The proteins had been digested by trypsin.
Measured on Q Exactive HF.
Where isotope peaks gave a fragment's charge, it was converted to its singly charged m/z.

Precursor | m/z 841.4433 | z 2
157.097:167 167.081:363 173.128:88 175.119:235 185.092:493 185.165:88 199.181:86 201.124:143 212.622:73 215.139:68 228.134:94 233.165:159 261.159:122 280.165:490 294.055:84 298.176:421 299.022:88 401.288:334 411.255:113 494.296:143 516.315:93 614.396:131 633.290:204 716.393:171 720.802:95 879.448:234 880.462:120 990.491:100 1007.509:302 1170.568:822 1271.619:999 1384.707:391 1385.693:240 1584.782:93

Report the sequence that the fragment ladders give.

The precursor sits at m/z 841.4433 with charge 2+, so the neutral mass is 1680.872 Da.

y ions read from the C-terminal end; the starting point is water plus a proton (19.018):
y1 175.119: +156.101 = R
y3 401.288: +226.169 = a mass that would fit L/I + L/I
y4 516.315: +115.027 = D
y6 716.393: +200.078 = a gap that fits A + E, or C + P (order open)
y7 879.448: +163.055 = Y
y8 1007.509: +128.061 = Q
y9 1170.568: +163.059 = Y
y10 1271.619: +101.051 = T
y11 1384.707: +113.088 = L/I
Gap from the last y ion to MH+: 297.17 = a gap of unknown composition

With a proton (1.007) as the starting point, the b ladder from the N-terminus reads:
b2 185.092: +184.085 = a gap that fits P + S (order open)
b3 298.176: +113.084 = L/I
b4 411.255: +113.079 = L/I

The steps fix (184.085 Da)LLTYQY(200.078 Da)D(226.169 Da)R, where a mass stands for residues that they leave open. Read L as L or I.

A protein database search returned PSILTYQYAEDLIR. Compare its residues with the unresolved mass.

184.085: PS, 184.085 by calculation
200.078: AE, 200.080 by calculation
226.169: LI, 226.168 by calculation
Its calculated mass is 1680.872 Da, and the precursor gives 1680.872.

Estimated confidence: very strong, 99%
Fragment ions: 1271.619 -> y10 | 1170.568 -> y9 | 185.092 -> b2 | 280.165 -> b3-H2O | 298.176 -> b3 | 1384.707 -> y11 | 167.081 -> b2-H2O | 401.288 -> y3 | 1007.509 -> y8 | 175.119 -> y1 | 879.448 -> y7 | 716.393 -> y6 | 157.097 -> a2 | 494.296 -> b5-H2O | 201.124 -> internal-SI | 411.255 -> b4 | 990.491 -> y8-NH3 | 516.315 -> y4 | 173.128 -> internal-SI-CO | 215.139 -> internal-LT